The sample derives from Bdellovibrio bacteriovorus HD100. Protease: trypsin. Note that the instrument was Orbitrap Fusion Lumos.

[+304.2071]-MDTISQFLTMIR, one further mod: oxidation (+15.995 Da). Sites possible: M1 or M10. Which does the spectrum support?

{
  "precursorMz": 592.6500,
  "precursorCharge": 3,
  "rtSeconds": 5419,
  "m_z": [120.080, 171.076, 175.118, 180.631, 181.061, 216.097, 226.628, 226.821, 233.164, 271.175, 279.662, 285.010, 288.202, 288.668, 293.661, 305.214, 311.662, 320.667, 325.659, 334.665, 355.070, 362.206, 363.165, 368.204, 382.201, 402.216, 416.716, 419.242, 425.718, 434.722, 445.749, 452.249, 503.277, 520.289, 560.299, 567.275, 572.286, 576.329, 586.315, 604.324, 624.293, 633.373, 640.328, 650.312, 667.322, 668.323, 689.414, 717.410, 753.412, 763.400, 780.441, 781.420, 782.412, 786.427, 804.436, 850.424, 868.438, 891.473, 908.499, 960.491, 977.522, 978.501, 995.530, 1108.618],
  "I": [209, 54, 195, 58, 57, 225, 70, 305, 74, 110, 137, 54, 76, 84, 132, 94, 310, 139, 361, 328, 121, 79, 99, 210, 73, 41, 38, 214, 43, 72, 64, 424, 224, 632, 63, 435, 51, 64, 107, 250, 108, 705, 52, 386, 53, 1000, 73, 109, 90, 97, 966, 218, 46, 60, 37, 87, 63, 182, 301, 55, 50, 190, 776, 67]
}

Site: M1. Peptide: [+304.2071]-M[+15.9949]DTISQFLTMIR. When tested against b3 at 668.323, y6 at 780.441 and y8 at 995.530, the placement at M1 holds and the placement at M10 does not.

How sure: 0.99
Fragment assignments: 175.118 -> y1 | 288.202 -> y2 | 419.242 -> y3 | 520.289 -> y4 | 633.373 -> y5 | 780.441 -> y6 | 908.499 -> y7 | 995.530 -> y8 | 1108.618 -> y9 | 452.249 -> b1 | 567.275 -> b2 | 668.323 -> b3 | 868.438 -> b5 | 271.175 -> y2-NH3 | 402.216 -> y3-NH3 | 891.473 -> y7-NH3 | 445.749 -> y7-H2O 2+ | 977.522 -> y8-H2O | 503.277 -> b2-CH4SO | 604.324 -> b3-CH4SO | 650.312 -> b3-H2O | 717.410 -> b4-CH4SO | 763.400 -> b4-H2O | 804.436 -> b5-CH4SO | 850.424 -> b5-H2O | 640.328 -> a3 | 216.097 -> SQ internal | 362.206 -> FLT internal | 363.165 -> SQF internal | 120.080 -> immonium F | 305.214 -> tag ion